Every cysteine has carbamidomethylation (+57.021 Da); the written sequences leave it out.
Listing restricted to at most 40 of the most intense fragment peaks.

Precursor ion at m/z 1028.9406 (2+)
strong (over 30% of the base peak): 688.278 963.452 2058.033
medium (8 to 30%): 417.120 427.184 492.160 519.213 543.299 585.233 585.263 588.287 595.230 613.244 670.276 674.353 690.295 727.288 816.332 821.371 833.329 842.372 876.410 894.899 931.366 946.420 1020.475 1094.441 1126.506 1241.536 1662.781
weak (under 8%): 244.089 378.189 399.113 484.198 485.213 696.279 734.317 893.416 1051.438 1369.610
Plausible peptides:
1. ILNMAMM(ox)AAYDQPVDDGEG (45%)
2. ILNMAM(ox)MAAYDQPVDDGEG (45%)
Protein: NADP-dependent malic enzyme (CCNA_03663, A0A0H3CFK2)
Organism: Caulobacter vibrioides
Explained peaks, assuming the first: 492.160 [y5] | 688.278 [y7] | 816.332 [y8] | 931.366 [y9] | 1094.441 [y10] | 543.299 [b5] | 821.371 [b7] | 963.452 [b9] | 1126.506 [b10] | 1241.536 [b11] | 1369.610 [b12] | 244.089 [y3-H2O] | 670.276 [y7-H2O] | 946.420 [b9-NH3] | 427.184 [PVDD internal] | 613.244 [PVDDGE internal]

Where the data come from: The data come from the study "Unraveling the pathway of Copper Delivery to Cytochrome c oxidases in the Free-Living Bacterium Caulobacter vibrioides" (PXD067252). The specimen is from Caulobacter vibrioides NA1000. The sample: strain: NA1000; material: whole cells. Proteolytic enzyme: trypsin. The peptides were measured on timsTOF Pro.